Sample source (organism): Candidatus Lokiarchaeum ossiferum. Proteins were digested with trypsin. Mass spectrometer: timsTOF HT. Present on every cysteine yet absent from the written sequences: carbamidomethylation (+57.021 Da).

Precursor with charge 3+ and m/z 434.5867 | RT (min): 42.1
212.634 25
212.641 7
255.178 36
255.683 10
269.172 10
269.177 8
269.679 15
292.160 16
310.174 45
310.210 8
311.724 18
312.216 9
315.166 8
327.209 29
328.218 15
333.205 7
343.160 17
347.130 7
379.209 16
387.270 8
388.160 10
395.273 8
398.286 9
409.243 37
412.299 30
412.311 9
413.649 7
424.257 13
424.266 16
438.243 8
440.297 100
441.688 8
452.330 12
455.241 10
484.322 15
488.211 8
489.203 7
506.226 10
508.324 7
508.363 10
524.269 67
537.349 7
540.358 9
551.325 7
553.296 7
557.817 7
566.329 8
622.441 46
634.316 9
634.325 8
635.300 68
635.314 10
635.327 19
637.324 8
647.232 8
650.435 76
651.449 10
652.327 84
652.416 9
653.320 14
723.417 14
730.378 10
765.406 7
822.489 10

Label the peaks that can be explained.
310.174 is y2 +YK; 409.243 is y3 +V; 524.269 is y4 +D; 652.327 is y5 +Q; 765.406 is y6 +I; 566.329 is y9++ +RIP; 327.209 is b3 +GLR; 440.297 is b4 +I; 537.349 is b5 +P; 269.177 is b5++; 650.435 is b6 +I; 634.316 is y5-H2O; 635.300 is y5-NH3; 557.817 is y9-NH3++; 412.299 is a4; 622.441 is a6; 343.160 is internal QDV; 506.226 is internal QDVY; 553.296 is internal PIQDV

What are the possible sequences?
1. GLRIPIQDVYK: high, 99%

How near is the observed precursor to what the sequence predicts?
Computed m/z 434.5907, giving -9.2 ppm error.

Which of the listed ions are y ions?
y2, y3, y4, y5, y6 and y9.

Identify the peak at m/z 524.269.
The peak at m/z 524.269 is assigned to y4, which represents the last 4 residues (DVYK), charge 1+.

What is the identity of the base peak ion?
The peak at m/z 440.297 comes from b4, that is, the first 4 residues (GLRI), charge 1+.